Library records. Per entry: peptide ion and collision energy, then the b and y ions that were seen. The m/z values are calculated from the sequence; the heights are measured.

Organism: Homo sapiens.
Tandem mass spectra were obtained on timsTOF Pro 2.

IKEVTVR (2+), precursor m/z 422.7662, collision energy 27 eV
274.1874;100 y2+
571.3450;80 b5+
603.3461;37 y5+
670.4134;11 b6+
731.4410;39 y6+

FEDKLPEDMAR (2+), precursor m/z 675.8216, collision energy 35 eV
377.1966;65 y3+
520.2402;51 b4+
621.2661;52 y5+
633.3243;66 b5+
718.3188;87 y6+
831.4029;100 y7+
1074.5248;66 y9+

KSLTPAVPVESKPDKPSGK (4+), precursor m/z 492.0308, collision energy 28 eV
329.2183;35 b3+
430.2660;20 b4+
516.3140;30 y5+
536.7853;35 y10++
586.3195;41 y11++
598.3559;51 b6+
631.3409;28 y6+
634.8459;66 y12++
697.4243;23 b7+
728.3937;100 y7+
768.4250;18 y15++
881.4909;22 b17++
943.5207;6 y9+
1072.5634;28 y10+
1237.7151;13 b12+

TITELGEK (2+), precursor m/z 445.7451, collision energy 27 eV
333.1768;34 y3+
446.2609;27 y4+
575.3035;27 y5+
676.3512;100 y6+
789.4352;40 y7+

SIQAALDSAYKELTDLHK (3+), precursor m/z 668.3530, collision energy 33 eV
329.1819;93 b3+
400.2191;46 b4+
471.2562;54 b5+
613.3304;52 y5+
652.8459;77 y11++
699.3672;64 b7+
710.3594;100 y12++
766.9014;39 y13++
802.4199;56 y14++
837.9385;76 y15++
901.9678;96 y16++
983.5520;68 y8+
1146.6154;39 y9+
1304.6844;23 y11+
1532.7955;77 y13+

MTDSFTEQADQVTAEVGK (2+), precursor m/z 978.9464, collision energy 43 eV
303.2027;72 y3+
348.1224;64 b3+
432.2453;79 y4+
435.1544;58 b4+
503.2824;74 y5+
582.2228;75 b5+
604.3301;89 y6+
683.2705;73 b6+
703.3985;100 y7+
812.3131;36 b7+
831.4570;16 y8+
940.3717;38 b8+
946.4840;66 y9+
1011.4088;6 b9+
1017.5211;55 y10+
1145.5797;78 y11+
1274.6223;35 y12+
1353.5627;40 b12+
1375.6699;43 y13+
1454.6104;27 b13+
1654.6901;43 b15+

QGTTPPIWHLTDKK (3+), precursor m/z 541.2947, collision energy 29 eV
287.1350;45 b3+
464.2560;55 y7++
509.7589;70 b9++
569.3244;71 y9++
604.3665;81 y5+
617.8508;100 y10++
741.4254;61 y6+
927.5047;62 y7+
1234.6942;35 y10+

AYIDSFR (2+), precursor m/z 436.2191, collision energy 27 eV
235.1077;24 b2+
322.1874;31 y2+
409.2194;54 y3+
524.2463;100 y4+
637.3304;94 y5+
800.3937;3 y6+